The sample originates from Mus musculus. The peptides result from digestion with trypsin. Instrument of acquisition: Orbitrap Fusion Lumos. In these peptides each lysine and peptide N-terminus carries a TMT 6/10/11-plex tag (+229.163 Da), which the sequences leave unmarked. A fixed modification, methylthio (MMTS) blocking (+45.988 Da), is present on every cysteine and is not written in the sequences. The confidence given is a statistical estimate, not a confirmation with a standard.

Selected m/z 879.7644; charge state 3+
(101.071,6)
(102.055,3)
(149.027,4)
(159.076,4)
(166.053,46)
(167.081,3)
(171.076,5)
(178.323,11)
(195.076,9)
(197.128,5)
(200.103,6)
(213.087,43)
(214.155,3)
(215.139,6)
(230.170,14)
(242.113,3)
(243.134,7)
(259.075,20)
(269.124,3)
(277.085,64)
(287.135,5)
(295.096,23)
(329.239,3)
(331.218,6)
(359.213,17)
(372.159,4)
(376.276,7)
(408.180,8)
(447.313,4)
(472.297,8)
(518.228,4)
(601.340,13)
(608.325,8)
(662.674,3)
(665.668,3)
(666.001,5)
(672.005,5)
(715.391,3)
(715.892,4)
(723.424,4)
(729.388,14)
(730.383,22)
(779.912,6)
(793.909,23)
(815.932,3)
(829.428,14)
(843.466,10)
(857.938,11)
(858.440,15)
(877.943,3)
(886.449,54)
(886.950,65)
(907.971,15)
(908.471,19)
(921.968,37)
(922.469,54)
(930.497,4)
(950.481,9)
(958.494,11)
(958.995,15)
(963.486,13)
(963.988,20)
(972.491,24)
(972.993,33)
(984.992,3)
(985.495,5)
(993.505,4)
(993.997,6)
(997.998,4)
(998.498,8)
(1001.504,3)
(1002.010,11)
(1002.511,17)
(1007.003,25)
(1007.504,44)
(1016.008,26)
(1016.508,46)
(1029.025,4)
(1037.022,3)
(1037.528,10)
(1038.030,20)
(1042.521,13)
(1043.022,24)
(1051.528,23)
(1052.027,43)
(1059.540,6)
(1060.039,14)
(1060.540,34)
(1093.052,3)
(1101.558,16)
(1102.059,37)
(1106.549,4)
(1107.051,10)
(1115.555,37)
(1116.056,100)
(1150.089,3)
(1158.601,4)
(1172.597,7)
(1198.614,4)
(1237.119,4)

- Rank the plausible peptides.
  * ELEEISERLEEAGGATSAQIEM[+15.9949] [0.99]

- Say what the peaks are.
  166.053,y1 +M[+15.9949]
295.096,y2 +E
408.180,y3 +I
359.213,b1 +E
472.297,b2 +L
601.340,b3 +E
730.383,b4 +E
843.466,b5 +I
930.497,b6 +S
1059.540,b7 +E
608.325,b8++ +R
729.388,b10++ +LE
793.909,b11++ +E
829.428,b12++ +A
857.938,b13++ +G
886.449,b14++ +G
921.968,b15++ +A
972.491,b16++ +T
1016.008,b17++ +S
1051.528,b18++ +A
1115.555,b19++ +Q
277.085,y2-H2O
518.228,y4-H2O
1198.614,b8-NH3
877.943,b14-NH3++
963.486,b16-H2O++
1007.003,b17-H2O++
1007.504,b17-NH3++
1042.521,b18-H2O++
1043.022,b18-NH3++
1106.549,b19-H2O++
1107.051,b19-NH3++
331.218,a1
159.076,internal SA
200.103,internal AQ
215.139,internal LE-CO
243.134,internal LE
269.124,internal SAQ-H2O
287.135,internal SAQ
101.071,imm Q
102.055,imm E
230.170,whole tag
858.440,b13++ M+1
886.950,b14++ M+1
922.469,b15++ M+1
963.988,b16-H2O++ M+1
972.993,b16++ M+1
1016.508,b17++ M+1
1052.027,b18++ M+1

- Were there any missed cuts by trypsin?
  1, located after R8.

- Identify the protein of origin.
  Myosin-2 (Myh2, G3UW82), residues 1149 to 1170 (not unique: other genes encoding it, 2).